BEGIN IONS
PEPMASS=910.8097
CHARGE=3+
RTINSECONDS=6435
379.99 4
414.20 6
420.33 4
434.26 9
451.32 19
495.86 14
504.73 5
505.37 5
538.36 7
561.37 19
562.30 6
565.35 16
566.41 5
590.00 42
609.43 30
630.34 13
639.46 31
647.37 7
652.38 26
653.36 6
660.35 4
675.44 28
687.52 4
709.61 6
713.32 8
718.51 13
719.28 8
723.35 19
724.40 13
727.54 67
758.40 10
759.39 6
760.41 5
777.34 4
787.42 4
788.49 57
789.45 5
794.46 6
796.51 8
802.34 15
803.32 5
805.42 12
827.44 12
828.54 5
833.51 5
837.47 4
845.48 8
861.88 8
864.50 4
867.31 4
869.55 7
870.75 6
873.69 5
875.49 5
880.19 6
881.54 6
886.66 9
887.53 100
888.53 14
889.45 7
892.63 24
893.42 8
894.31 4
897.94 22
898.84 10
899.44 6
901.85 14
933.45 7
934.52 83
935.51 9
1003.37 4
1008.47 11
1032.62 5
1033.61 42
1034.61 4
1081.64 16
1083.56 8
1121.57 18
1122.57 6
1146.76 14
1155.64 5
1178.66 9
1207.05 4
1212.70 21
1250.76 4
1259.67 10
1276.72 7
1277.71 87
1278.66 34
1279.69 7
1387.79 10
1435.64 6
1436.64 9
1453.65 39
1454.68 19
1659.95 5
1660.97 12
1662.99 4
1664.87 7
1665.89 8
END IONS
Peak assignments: b1 at 420.33, y1-17 at 434.26, y1 at 451.32, b8^2 at 561.37, y2 at 565.35, y2 iso1 at 566.41, b9^2 at 590.00, b3 at 630.34, b10^2 at 639.46, y3 at 652.38, y3 iso1 at 653.36, b4 at 687.52, y12-18^2 at 718.51, y4 at 723.35, y12^2 at 727.54, b5 at 758.40, b5 iso1 at 759.39, y5 at 794.46, y14^2 at 805.42, b6-18 at 827.44, b6-18 iso1 at 828.54, b6 at 845.48, y15^2 at 861.88, y6-17 at 864.50, y6 at 881.54, y16-18^2 at 934.52, b7 at 1008.47, y8 at 1083.56, b8 at 1121.57, b8 iso1 at 1122.57, b9 at 1178.66, b10-18 at 1259.67, b10 at 1277.71, b10 iso1 at 1278.66, y12-18 at 1435.64, y12-17 at 1436.64, y12 at 1453.65, y12 iso1 at 1454.68
Top hit: [TMTpro]-DPLGASYLGVPSDADSSAASNK[TMTpro]
Assignment confidence: confident
Calculated mass: 2729.4005 Da
Intensity explained: 50%
Cleavages seen: 16 of 21
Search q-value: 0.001
Source protein: E3 ubiquitin-protein ligase HERC2 (HERC2, O95714)
Protein positions: 3345-3366

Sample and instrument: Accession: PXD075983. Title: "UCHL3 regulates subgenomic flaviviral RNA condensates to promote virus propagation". Sampled organism(s): Homo sapiens. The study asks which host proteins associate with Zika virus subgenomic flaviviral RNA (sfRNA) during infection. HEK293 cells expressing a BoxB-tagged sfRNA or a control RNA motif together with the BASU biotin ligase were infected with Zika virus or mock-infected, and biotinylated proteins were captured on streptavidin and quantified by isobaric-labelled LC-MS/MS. Sample details: strain: HEK293; material: streptavidin pulldown of cell lysate; extract: biotinylated proteins (BASU proximity labelling, streptavidin enrichment); mixed conditions: ZIKV sfRNA-BoxB or control RNA motif, Zika virus or mock infection. Protease used: trypsin. Acquisition: CID on Q Exactive HF. Expect fragment mass errors of up to 0.5 m/z.